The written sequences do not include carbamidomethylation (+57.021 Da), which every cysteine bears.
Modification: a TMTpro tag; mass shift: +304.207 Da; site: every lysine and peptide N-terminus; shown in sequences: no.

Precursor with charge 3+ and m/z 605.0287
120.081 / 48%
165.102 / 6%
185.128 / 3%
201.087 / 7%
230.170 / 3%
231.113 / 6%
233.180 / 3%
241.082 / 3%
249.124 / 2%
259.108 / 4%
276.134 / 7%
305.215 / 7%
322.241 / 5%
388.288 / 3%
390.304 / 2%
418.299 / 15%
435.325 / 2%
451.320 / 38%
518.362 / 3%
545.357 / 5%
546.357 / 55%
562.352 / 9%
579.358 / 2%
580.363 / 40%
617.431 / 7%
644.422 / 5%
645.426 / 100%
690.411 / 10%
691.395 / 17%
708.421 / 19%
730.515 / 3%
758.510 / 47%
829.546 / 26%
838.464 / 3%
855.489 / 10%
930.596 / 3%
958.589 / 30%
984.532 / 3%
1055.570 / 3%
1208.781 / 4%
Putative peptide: LQVLAEFQEK
How sure: high
Modifications: only the fixed ones
Molecular formula: C71[13C]14H139N15[15N]4O23
Error: +0.0 ppm
Intensity explained: 91%
Bonds covered: 9 of 9
Neutral mass: 1812.064 Da
Interpreted peaks: 451.32 = y1 +K, 580.36 = y2 +E, 708.42 = y3 +Q, 855.49 = y4 +F, 984.53 = y5 +E, 1055.57 = y6 +A, 418.30 = b1 +L, 546.36 = b2 +Q, 645.43 = b3 +V, 758.51 = b4 +L, 829.55 = b5 +A, 958.59 = b6 +E, 562.35 = y2-H2O, 690.41 = y3-H2O, 691.40 = y3-NH3, 838.46 = y4-NH3, 390.30 = a1, 518.36 = a2, 617.43 = a3, 730.52 = a4, 930.60 = a6, 185.13 = int(LA), 201.09 = int(AE), 276.13 = int(FQ), 120.08 = Imm-F, 305.22 = cleaved tag

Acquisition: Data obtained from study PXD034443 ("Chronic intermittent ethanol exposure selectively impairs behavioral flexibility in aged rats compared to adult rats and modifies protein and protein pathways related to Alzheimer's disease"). Sample origin: Rattus norvegicus. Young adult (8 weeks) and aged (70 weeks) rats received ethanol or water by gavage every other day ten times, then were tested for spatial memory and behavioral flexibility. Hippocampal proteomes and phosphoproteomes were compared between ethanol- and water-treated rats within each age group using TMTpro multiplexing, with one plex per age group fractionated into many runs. Conditions of this sample: material: hippocampus; time: aged (70 weeks old at start); tmt mix: ethanol gavage and water gavage rats; fraction: 10. The digestion used trypsin. Acquisition instrument: Q Exactive HF.